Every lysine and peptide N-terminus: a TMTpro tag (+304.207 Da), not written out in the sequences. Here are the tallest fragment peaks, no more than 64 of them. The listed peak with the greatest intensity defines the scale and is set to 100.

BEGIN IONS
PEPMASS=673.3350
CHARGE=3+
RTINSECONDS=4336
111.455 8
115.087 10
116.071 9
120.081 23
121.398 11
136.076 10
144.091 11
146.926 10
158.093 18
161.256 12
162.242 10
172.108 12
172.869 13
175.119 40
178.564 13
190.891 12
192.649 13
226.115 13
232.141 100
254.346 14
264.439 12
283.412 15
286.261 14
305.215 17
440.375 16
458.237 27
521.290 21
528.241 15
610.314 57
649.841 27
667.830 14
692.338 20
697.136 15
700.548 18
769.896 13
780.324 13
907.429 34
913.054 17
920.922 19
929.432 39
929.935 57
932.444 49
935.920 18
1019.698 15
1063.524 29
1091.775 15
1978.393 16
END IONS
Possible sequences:
1) SEYDRGVNTFSPEGR, probability 99%
Elemental formula: C80[13C]7H133N23[15N]2O30
Calculated mass: 2016.9826 Da
Explained intensity: 43%
Bond coverage: 9 of 14
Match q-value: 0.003
Protein's organism: Mus musculus
Precursor neutral mass: 2016.983 Da
Residues the ladder does not order: S1-E2, G6-V7, N8-T9, F10-S11, P12-E13
Peak assignments: Imm-F at 120.081; Imm-Y at 136.076; y1-NH3+ at 158.093; y1+ at 175.119; y2+ at 232.141; intact tag at 305.215; y4+ at 458.237; b2+ at 521.290; y5-NH3+ at 528.241; y11++ at 610.314; y12++ at 667.830; y6+ at 692.338; y8+ at 907.429; y10+ at 1063.524

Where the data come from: Sampled organism(s): Mus musculus. Sample conditions: strain: Ts65Dn x B6C3F1 offspring; material: cerebral cortex synaptic fraction; extract: Triton-insoluble synaptic fraction. Proteins were subjected to digestion with trypsin. Instrument: Orbitrap Fusion.